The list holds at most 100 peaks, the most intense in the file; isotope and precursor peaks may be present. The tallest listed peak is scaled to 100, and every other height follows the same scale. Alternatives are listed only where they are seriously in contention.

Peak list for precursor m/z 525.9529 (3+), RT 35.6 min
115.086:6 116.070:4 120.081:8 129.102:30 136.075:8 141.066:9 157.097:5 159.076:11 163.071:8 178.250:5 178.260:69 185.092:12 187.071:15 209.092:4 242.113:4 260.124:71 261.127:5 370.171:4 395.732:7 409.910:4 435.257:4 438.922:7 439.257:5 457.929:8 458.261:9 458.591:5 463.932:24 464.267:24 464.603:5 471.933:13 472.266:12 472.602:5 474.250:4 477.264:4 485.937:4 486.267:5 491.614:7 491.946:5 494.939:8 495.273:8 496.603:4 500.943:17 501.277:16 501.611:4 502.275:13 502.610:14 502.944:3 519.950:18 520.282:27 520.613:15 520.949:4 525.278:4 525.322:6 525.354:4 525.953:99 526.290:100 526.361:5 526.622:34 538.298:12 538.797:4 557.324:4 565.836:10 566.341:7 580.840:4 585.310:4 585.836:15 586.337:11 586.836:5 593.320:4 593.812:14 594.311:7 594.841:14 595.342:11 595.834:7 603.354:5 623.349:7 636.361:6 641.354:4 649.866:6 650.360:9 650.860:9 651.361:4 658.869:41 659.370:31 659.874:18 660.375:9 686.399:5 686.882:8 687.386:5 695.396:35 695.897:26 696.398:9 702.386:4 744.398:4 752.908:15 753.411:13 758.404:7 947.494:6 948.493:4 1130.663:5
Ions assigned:
163.071 y2
260.124 y3
758.404 y7
595.834 y10^2
695.396 y12^2
463.932 y12^3
752.908 y13^2
502.275 y13^3
187.071 b2
947.494 b8
474.250 b8^2
538.298 b9^2
594.841 b10^2
658.869 b11^2
242.113 y3-H2O
370.171 y4-H2O
686.882 y12-NH3^2
744.398 y13-NH3^2
185.092 b4-NH3^2
585.836 b10-H2O^2
649.866 b11-H2O^2
650.360 b11-NH3^2
159.076 a2
519.950 p-H2O^3
520.282 p-NH3^3
525.953 p^3
136.075 Imm-Y
261.127 y3+i
464.267 y12^3+i
464.603 y12^3+2i
502.610 y13^3+i
502.944 y13^3+2i
520.613 p-NH3^3+i
520.949 p-NH3^3+2i
526.290 p^3+i
526.622 p^3+2i
538.797 b9^2+i
586.337 b10-H2O^2+i
586.836 b10-H2O^2+2i
595.342 b10^2+i
650.860 b11-NH3^2+i
651.361 b11-NH3^2+2i
659.370 b11^2+i
659.874 b11^2+2i
660.375 b11^2+3i
687.386 y12-NH3^2+i
695.897 y12^2+i
696.398 y12^2+2i
753.411 y13^2+i
948.493 b8+i
Likeliest peptide: ADAKRYIEKIQPSG
Estimated confidence: 0.99
Mods: none
Formula: C69H114N20O22
Monoisotopic mass: 1574.8417 Da
Mass error: -3.0 ppm
Cleavages seen: 9 of 13
Protein: Inter-alpha-trypsin inhibitor heavy chain H2 (ITIH2, P19823)
Location: 371-384
Organism: Homo sapiens
Measured neutral mass: 1574.837 Da
Order not fixed by the main ion series: A3-K4, R5-I7, S13-G14

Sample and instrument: organism=Homo sapiens. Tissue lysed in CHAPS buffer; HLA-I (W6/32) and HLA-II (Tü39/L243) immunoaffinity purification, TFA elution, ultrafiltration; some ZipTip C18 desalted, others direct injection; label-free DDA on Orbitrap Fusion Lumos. Sample details: material: brain tumor tissue; clinical group: medulloblastoma; extract: HLA class II immunoprecipitation (Tü39 and L243). Sample preparation did not include digestion with a protease. Mass spectrometer: Orbitrap Fusion Lumos. Fragmentation method: HCD.